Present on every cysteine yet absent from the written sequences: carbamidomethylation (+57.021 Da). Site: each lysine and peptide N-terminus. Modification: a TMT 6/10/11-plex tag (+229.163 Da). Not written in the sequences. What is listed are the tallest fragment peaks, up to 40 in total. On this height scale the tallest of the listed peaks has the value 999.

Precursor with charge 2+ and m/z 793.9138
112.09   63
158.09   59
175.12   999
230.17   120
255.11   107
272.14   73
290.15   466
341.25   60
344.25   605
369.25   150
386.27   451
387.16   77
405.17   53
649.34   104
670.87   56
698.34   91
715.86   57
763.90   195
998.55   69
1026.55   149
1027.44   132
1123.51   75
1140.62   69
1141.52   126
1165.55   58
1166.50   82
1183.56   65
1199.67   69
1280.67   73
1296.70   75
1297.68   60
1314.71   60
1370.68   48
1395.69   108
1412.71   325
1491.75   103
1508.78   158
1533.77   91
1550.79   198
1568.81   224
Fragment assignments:
  112.09 imm. R-NH3
  158.09 y1-NH3
  175.12 y1
  230.17 cleaved tag
  272.14 y2-H2O
  290.15 y2
  386.27 b1
  387.16 y3-H2O
  405.17 y3
  649.34 b11^2
  698.34 b12-NH3^2
  998.55 a9
  1026.55 b9
  1297.68 b11
  1395.69 b12-NH3
  1412.71 b12
Top candidate: RPGAAASGERDDR (very likely)
Calculated mass: 1585.8124 Da
Precursor mass error: +0.4 ppm
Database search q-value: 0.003
From protein: Breakpoint cluster region protein (BCR, P11274)
Location: 133-145
Neutral mass: 1585.813 Da
Residues the ladder does not order: P2-E9

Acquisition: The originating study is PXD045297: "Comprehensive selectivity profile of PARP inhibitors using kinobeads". This one is from Homo sapiens. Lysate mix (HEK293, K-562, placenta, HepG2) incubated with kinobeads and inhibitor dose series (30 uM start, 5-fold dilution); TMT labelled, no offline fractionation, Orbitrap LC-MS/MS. Recorded for this sample: material: lysate mix of HEK293, K-562, HepG2 cells and placenta; method: kinobeads pull-down, TMT labelled. The digesting enzyme was trypsin.